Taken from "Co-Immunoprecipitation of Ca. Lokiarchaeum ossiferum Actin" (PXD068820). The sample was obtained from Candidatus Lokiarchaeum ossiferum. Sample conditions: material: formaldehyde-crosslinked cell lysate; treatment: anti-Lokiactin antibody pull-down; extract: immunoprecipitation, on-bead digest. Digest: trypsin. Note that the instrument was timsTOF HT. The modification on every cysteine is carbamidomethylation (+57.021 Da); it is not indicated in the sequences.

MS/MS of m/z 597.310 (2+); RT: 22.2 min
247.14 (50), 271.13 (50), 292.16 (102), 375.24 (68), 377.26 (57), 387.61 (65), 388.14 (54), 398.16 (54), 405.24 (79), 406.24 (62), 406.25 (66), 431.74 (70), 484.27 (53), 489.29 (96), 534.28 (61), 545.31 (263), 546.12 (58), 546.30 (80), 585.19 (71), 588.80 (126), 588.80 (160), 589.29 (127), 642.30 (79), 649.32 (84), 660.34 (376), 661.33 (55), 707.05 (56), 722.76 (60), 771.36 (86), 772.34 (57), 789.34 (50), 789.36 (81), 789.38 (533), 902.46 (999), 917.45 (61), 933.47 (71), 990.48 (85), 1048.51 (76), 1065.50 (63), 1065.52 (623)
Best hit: KYIEDGNLGGK, 99%
Calculated mass: 1192.6088 Da; Matched intensity: 69%; Backbone bonds with an ion: 7 of 10; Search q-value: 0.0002; Protein match: K(+)-insensitive pyrophosphate-energized proton pump (hppA, A0ABY6HLR5); Species: Candidatus Lokiarchaeum; Precursor neutral mass: 1192.605 Da; Residues whose order the peaks leave open: G6-L8, G10-K11
Annotated peaks: 545.31 = y6, 660.34 = y7, 789.38 = y8, 902.46 = y9, 1065.52 = y10, 292.16 = b2, 405.24 = b3, 534.28 = b4, 649.32 = b5, 933.47 = b8, 990.48 = b9, 771.36 = y8-H2O, 772.34 = y8-NH3, 1048.51 = y10-NH3, 377.26 = a3, 588.80 = precursor-NH3++